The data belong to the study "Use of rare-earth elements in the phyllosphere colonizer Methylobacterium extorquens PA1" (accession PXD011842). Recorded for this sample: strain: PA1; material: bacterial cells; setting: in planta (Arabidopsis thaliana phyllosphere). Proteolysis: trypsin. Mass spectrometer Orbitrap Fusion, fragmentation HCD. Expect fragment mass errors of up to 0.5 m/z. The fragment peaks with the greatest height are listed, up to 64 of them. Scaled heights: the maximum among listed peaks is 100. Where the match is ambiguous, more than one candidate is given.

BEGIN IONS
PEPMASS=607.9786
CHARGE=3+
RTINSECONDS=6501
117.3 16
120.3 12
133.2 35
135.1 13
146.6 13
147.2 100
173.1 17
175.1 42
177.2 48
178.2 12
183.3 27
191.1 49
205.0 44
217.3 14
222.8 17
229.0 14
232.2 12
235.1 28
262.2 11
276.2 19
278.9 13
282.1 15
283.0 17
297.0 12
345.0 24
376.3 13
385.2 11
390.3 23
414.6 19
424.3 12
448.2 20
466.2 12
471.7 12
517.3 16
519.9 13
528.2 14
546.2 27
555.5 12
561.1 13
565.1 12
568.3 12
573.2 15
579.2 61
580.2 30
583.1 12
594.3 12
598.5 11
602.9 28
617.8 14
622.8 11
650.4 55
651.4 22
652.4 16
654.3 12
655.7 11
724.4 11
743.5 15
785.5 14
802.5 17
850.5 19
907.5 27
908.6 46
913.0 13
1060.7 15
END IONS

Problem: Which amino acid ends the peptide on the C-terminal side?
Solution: R, that is, arginine.

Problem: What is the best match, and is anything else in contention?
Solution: {"GFANPIAMIGSLAMC[Carbamidomethyl]LR": 0.99}

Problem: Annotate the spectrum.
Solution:
175.1 y1
448.2 y3
579.2 y4
650.4 y5
850.5 y7
907.5 y8
276.2 b3
390.3 b4
802.5 b8
654.3 b7-NH3
177.2 a2
120.3 immonium F
580.2 y4 M+1
651.4 y5 M+1

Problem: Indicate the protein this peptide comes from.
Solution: 3-isopropylmalate dehydrogenase (leuB, A0AAX3WA53), residues 298 to 314.